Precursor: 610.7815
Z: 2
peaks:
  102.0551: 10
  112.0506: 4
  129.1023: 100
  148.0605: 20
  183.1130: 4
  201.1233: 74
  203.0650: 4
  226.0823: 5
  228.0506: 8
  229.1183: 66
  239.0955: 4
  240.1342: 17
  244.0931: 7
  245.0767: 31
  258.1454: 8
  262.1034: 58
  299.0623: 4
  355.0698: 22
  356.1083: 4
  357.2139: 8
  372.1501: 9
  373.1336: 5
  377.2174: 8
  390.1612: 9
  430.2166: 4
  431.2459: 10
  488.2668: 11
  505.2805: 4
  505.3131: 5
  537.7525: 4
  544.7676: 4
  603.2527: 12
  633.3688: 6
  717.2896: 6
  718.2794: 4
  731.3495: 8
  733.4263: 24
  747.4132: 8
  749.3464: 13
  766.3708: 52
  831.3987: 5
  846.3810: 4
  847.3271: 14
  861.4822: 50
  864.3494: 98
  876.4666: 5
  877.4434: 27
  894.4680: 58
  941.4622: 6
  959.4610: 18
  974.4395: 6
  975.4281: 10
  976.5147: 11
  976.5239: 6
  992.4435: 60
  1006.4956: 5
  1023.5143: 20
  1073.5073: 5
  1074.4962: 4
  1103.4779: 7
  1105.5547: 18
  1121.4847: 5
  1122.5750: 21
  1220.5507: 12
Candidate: VEKPPS[Phospho]IQNE - 99%
Mods: phosphorylation on S6
Molecular formula: C49H82N13O21P
Precursor error: -0.1 ppm
Explained intensity: 71%
Cleavages seen: 6 of 9
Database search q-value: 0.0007
Source protein: F5/8 type C domain-containing protein (A0A913XPD9)
Organism: Exaiptasia diaphana
Measured neutral mass: 1219.548 Da
Assigned peaks:
- 148.06: y1
- 262.10: y2
- 390.16: y3
- 864.35: y7
- 992.44: y8
- 1121.48: y9
- 229.12: b2
- 357.21: b3
- 831.40: b7
- 959.46: b8
- 1073.51: b9
- 244.09: y2-H2O
- 245.08: y2-NH3
- 372.15: y3-H2O
- 373.13: y3-NH3
- 766.37: y7-H3PO4
- 847.33: y7-NH3
- 894.47: y8-H3PO4
- 974.44: y8-H2O
- 975.43: y8-NH3
- 1023.51: y9-H3PO4
- 1103.48: y9-H2O
- 733.43: b7-H3PO4
- 861.48: b8-H3PO4
- 431.25: b8-H3PO4^2
- 488.27: b9-H3PO4^2
- 201.12: a2
- 1220.55: prec
- 240.13: internal EK-H2O
- 258.15: internal EK
- 603.25: internal PPS[Phospho]IQ
- 717.29: internal PPS[Phospho]IQN
- 102.06: imm. E
- 1074.50: b9 13C

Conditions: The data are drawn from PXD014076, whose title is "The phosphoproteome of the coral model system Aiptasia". The sample originates from Exaiptasia diaphana. Protease: trypsin. Peaks come from MaxQuant's processed lists, in which most multiply charged fragments are given as 1+.